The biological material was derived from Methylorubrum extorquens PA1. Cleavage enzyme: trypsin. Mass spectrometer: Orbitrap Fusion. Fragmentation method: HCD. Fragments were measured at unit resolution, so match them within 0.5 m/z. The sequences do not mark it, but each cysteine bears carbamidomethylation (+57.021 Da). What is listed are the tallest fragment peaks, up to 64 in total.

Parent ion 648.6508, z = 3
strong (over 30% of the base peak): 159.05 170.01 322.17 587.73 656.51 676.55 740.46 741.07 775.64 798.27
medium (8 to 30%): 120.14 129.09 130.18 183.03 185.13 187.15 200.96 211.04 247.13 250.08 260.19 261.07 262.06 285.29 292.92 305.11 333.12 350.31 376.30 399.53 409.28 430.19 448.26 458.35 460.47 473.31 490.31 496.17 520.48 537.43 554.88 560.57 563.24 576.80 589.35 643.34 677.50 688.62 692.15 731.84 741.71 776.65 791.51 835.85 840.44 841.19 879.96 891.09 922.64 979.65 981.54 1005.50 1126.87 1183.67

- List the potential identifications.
  1) WYDPAKGFGFVSVNDGGK (99%)

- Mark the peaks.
  F immonium (120.14); y1-H2O (129.09); y1-NH3 (130.18); W immonium (159.05); y2-NH3 (187.15); y3 (261.07); a2 (322.17); b2 (350.31); y4 (376.30); y5-NH3 (473.31); y5 (490.31); y6 (589.35); y13^2+ (656.51); y7 (676.55); y7 13C (677.50); y14^2+ (692.15); y15^2+ (740.46); y8 (775.64); y8 13C (776.65); y16^2+ (798.27); y9 (922.64); y10 (979.65); y12 (1183.67)